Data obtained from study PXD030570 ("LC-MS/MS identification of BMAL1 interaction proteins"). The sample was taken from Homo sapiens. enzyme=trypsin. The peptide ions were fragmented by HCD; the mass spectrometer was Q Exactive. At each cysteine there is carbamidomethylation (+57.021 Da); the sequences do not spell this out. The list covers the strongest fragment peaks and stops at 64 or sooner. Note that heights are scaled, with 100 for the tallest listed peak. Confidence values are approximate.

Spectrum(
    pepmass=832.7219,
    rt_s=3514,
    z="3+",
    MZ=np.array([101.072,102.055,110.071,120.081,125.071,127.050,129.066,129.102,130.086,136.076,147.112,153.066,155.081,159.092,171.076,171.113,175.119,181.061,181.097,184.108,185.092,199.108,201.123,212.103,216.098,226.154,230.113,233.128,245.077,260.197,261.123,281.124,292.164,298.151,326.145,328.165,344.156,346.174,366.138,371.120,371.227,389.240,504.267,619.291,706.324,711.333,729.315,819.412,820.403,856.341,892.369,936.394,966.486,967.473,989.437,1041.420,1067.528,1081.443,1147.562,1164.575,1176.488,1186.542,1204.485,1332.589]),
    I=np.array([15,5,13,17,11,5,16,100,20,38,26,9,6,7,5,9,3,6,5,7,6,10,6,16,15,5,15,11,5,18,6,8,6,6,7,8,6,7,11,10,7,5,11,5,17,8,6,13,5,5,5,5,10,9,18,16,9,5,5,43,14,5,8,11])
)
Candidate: GATNPYTEANYKPTFLSDDELK with a sodium ion in place of a proton (+21.982 Da); the site is not settled
Confidence: highly likely
Protein: Basic helix-loop-helix ARNT-like protein 1 (BMAL1, O00327)
Neutral mass: 2495.144 Da
Ions assigned: {"147.11": "y1", "260.20": "y2", "389.24": "y3", "504.27": "y4", "619.29": "y5", "706.32": "y6", "819.41": "y7", "966.49": "y8", "1067.53": "y9", "1164.58": "y10", "129.07": "b2", "230.11": "b3", "344.16": "b4", "856.34": "b8", "1041.42": "b10", "1204.49": "b11", "1332.59": "b12", "129.10": "y1-H2O", "130.09": "y1-NH3", "371.23": "y3-H2O", "1147.56": "y10-NH3", "212.10": "b3-H2O", "326.15": "b4-H2O", "101.07": "a2", "1176.49": "a11", "171.11": "int. PT-CO", "181.10": "int. PT-H2O", "199.11": "int. PT", "201.12": "int. LS", "216.10": "int. TN", "226.15": "int. KP", "233.13": "int. PY-CO", "245.08": "int. DE", "261.12": "int. PY", "292.16": "int. YK", "328.17": "int. PTF-H2O", "346.17": "int. PTF", "102.06": "immonium E", "120.08": "immonium F", "136.08": "immonium Y"}